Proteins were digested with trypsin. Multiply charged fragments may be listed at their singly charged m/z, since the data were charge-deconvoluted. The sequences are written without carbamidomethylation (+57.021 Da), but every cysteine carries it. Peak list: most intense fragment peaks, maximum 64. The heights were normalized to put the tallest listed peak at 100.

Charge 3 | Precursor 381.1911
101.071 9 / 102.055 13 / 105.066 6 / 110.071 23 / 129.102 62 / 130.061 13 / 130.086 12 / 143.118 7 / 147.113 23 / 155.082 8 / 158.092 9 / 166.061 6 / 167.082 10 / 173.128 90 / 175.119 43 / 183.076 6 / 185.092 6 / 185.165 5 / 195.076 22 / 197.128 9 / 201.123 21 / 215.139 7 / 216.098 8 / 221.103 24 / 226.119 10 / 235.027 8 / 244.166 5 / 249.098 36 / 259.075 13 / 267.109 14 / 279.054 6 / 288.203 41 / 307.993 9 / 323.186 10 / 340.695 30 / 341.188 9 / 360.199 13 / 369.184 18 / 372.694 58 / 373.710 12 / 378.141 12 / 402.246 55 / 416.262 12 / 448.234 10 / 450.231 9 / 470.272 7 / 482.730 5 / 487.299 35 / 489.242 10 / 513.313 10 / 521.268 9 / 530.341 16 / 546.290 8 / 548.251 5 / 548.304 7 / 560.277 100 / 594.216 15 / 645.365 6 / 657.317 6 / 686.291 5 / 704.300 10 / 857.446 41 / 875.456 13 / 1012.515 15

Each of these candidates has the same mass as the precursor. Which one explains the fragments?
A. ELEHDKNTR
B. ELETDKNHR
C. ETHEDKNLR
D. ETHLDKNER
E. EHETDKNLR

E, EHETDKNLR. b and y ions matched in the spectrum: 2 for A, 2 for B, 7 for C, 3 for D and 10 for E.

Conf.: 99%
Ions assigned: 175.119 y1, 288.203 y2, 402.246 y3, 530.341 y4, 645.365 y5, 323.186 y5(2+), 373.710 y6(2+), 875.456 y7, 1012.515 y8, 267.109 b2, 158.092 y1-17, 513.313 y4-17, 857.446 y7-18, 249.098 b2-18, 378.141 b3-18, 594.216 b5-18, 102.055 a1, 110.071 imm(H)